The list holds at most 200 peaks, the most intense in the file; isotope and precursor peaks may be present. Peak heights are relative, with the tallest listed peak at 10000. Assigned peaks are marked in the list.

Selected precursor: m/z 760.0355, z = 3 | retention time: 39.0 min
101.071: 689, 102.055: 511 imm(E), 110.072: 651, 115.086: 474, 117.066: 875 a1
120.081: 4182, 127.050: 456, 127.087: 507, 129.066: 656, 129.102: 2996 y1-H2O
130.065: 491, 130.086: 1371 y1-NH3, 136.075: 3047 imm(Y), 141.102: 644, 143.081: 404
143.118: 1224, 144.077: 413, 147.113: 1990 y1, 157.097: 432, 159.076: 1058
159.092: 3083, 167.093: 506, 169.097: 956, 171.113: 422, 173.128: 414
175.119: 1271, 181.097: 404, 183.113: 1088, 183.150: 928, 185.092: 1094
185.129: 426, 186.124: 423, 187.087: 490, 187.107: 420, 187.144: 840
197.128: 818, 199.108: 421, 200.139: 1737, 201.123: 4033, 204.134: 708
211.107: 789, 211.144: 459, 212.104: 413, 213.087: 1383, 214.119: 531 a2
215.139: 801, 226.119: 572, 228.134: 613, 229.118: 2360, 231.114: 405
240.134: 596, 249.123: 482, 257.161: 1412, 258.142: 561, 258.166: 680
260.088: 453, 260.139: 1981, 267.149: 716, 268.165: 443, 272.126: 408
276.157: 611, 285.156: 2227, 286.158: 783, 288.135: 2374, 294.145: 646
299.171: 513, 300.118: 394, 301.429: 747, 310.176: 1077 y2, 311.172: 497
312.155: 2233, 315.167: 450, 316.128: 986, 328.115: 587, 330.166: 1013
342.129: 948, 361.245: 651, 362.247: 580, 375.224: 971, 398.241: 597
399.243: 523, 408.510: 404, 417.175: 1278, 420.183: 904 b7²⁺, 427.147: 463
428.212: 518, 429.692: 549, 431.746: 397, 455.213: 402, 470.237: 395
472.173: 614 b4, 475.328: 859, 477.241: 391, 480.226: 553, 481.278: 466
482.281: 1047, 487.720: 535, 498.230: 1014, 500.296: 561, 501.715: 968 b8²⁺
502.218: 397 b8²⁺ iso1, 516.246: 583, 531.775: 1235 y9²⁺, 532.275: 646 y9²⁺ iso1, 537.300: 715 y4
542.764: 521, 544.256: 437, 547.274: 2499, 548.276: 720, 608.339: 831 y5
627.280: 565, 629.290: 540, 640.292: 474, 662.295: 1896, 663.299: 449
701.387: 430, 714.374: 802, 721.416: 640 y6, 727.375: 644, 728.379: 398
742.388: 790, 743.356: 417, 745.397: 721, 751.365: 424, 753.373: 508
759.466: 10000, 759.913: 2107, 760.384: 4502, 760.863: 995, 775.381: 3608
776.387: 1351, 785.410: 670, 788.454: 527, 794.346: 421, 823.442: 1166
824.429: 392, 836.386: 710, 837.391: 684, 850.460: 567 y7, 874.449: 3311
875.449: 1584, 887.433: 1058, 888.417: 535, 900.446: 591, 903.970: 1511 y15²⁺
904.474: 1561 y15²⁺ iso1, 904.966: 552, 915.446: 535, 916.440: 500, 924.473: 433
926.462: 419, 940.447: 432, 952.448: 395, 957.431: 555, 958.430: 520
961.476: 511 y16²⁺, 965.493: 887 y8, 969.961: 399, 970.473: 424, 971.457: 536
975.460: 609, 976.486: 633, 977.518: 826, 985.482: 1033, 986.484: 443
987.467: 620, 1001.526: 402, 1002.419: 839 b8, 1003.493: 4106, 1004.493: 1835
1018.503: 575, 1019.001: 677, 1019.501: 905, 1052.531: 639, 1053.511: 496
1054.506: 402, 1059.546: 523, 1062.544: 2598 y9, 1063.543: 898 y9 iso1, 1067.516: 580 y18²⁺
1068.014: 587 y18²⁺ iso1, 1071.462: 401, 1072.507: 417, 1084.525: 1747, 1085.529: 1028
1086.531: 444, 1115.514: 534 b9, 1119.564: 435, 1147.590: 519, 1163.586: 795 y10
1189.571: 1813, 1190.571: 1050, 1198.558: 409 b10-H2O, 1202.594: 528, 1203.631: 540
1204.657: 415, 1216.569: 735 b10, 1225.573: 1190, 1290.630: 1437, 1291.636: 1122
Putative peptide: [+57.0215]-SPDDPNRYITPDELANLYK
Confidence: 0.35
Alternatives: SPD[+57.0215]DPNRYITPDELANLYK (0.20); SPDD[+57.0215]PNRYITPDELANLYK (0.20)

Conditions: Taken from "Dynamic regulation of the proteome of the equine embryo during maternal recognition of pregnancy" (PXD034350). The biological material was derived from Equus caballus. Recorded for this sample: material: embryo (conceptus). Proteins were subjected to digestion with trypsin. The spectra come from Q Exactive HF, and fragmentation was by HCD.